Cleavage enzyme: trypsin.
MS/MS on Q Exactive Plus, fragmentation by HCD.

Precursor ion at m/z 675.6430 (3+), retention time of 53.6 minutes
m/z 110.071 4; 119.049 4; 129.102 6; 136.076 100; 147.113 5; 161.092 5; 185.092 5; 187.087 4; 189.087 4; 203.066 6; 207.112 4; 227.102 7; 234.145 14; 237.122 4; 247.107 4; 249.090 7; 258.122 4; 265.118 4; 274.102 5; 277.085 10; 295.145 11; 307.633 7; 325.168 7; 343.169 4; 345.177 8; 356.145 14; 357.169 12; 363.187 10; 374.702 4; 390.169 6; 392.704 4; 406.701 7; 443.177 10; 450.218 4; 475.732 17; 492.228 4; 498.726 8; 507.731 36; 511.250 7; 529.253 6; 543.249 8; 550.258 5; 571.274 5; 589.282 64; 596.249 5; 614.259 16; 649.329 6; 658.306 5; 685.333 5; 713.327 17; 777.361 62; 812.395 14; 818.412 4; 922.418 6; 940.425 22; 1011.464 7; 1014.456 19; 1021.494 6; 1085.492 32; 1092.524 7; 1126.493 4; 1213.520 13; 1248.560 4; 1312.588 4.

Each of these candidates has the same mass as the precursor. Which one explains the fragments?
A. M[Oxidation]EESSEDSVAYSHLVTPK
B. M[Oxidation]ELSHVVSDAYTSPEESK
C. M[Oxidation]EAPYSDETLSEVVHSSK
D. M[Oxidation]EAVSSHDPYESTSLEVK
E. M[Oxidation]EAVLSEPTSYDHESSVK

Chosen: B (M[Oxidation]ELSHVVSDAYTSPEESK).

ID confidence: secure, 99%
Interpreted peaks:
- immonium H, 110.071
- y1-H2O, 129.102
- immonium Y, 136.076
- y1, 147.113
- TS-CO internal, 161.092
- SP internal, 185.092
- TS internal, 189.087
- SD internal, 203.066
- PE internal, 227.102
- y2, 234.145
- YT-CO internal, 237.122
- YT-H2O internal, 247.107
- a2, 249.090
- YT internal, 265.118
- SDA internal, 274.102
- b2, 277.085
- y5(2+), 295.145
- b5(2+), 307.633
- y3-H2O, 345.177
- PEE internal, 356.145
- b6(2+), 357.169
- y3, 363.187
- b3, 390.169
- b7(2+), 406.701
- SPEE internal, 443.177
- b8(2+), 450.218
- y4, 492.228
- b9-H2O(2+), 498.726
- b9(2+), 507.731
- b10(2+), 543.249
- b5-CH4SO, 550.258
- y5-H2O, 571.274
- y5, 589.282
- b5-H2O, 596.249
- b5, 614.259
- b6-CH4SO, 649.329
- y6-H2O, 658.306
- a6, 685.333
- b6, 713.327
- y7, 777.361
- b7, 812.395
- y8-H2O, 922.418
- y8, 940.425
- y9, 1011.464
- b9, 1014.456
- b10-CH4SO, 1021.494
- b10, 1085.492
- y10, 1126.493
- y11, 1213.520
- b11, 1248.560
- y12, 1312.588